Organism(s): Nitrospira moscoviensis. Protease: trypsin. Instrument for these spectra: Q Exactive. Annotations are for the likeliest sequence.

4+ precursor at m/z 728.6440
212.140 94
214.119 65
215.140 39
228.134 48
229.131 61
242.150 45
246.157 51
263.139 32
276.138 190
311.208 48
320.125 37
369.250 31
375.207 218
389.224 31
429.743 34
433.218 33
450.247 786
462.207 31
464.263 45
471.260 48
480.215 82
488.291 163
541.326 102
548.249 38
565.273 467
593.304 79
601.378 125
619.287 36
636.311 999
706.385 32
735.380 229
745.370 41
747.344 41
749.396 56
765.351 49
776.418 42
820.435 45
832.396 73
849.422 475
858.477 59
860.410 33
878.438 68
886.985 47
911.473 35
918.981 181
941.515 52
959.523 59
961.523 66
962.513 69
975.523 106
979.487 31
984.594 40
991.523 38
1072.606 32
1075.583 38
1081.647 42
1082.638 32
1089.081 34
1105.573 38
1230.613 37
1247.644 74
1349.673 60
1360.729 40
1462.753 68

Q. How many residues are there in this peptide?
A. 27 residues in total.

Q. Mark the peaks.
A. y6+ (636.31) | y4+ (450.25) | y8+ (849.42) | y5+ (565.27) | y7+ (735.38) | b3+ (375.21) | b2+ (276.14) | b17++ (918.98) | b4+ (488.29) | b5+ (601.38) | b18++ (975.52) | b2-CH4SO+ (212.14) | y12+ (1247.64) | y8-NH3+ (832.40) | y9+ (962.51) | internal NV (214.12) | y2-NH3+ (229.13) | b7+ (858.48) | b8+ (959.52) | y14++ (749.40) | b8-H2O+ (941.52) | y2+ (246.16) | b3-CH4SO+ (311.21) | b4-NH3+ (471.26) | internal IN (228.13) | internal LQ (242.15) | b14++ (776.42) | y13+ (1360.73) | internal TL (215.14) | y10+ (1075.58) | y5-NH3+ (548.25) | internal DGF (320.13) | y12-NH3+ (1230.61) | y6-NH3+ (619.29) | y18-H2O++ (911.47) | b7++ (429.74) | b20++ (1089.08) | y4-NH3+ (433.22) | b9+ (1072.61)

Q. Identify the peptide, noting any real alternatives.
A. M[Oxidation]KVILQETLEGVGHLGDLINVADGFAR (confidence 99%)